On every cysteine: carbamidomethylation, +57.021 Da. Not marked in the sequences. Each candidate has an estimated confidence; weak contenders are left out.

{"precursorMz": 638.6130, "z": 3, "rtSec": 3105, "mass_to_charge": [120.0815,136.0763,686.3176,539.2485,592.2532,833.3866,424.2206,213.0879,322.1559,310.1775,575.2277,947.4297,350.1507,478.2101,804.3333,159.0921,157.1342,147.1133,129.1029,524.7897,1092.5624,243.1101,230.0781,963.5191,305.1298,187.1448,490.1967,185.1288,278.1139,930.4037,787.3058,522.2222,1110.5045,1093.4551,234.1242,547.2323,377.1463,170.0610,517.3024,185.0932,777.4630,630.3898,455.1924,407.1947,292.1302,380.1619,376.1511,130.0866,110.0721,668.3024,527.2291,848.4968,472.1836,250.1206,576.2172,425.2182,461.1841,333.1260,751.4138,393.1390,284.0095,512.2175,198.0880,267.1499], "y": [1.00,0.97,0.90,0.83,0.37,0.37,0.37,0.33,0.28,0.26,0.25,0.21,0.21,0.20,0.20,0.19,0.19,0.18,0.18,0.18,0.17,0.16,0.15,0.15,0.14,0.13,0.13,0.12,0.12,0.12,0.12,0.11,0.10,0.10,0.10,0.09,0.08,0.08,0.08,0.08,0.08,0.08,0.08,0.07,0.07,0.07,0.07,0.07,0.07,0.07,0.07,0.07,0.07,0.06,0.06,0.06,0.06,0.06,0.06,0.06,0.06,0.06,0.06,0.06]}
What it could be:
1. WYQNPDYNFFN(+0.98)NYK 98%
Formula: C92H112N20O26 | Monoisotopic mass: 1912.8057 Da | Error: +6.0 ppm | Cleavages seen: 11 of 13 | Species: Homo sapiens | Observed mass: 1912.817 Da
Annotated peaks: 120.0815 -> imm F; 136.0763 -> imm Y; 686.3176 -> y5+; 539.2485 -> y4+; 592.2532 -> b4+; 833.3866 -> y6+; 424.2206 -> y3+; 213.0879 -> int. PD; 322.1559 -> a2+; 310.1775 -> y2+; 575.2277 -> b4-NH3+; 947.4297 -> y7+; 350.1507 -> b2+; 478.2101 -> b3+; 804.3333 -> b6+; 159.0921 -> imm W; 147.1133 -> y1+; 129.1029 -> y1-H2O+; 243.1101 -> int. QN; 230.0781 -> int. N(+0.98)N; 490.1967 -> int. NPDY; 278.1139 -> int. YN; 930.4037 -> y7-NH3+; 787.3058 -> b6-NH3+; 522.2222 -> y4-NH3+; 547.2323 -> y8-NH3++; 377.1463 -> int. FN(+0.98)N; 185.0932 -> int. PD-CO; 455.1924 -> int. QNPD; 407.1947 -> y3-NH3+; 292.1302 -> int. YQ; 376.1511 -> int. PDY; 130.0866 -> y1-NH3+; 250.1206 -> int. YN-CO; 461.1841 -> b3-NH3+; 393.1390 -> int. DYN

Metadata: The sample analysed here came from Homo sapiens. The protease here was trypsin. Ion dissociation was performed by HCD.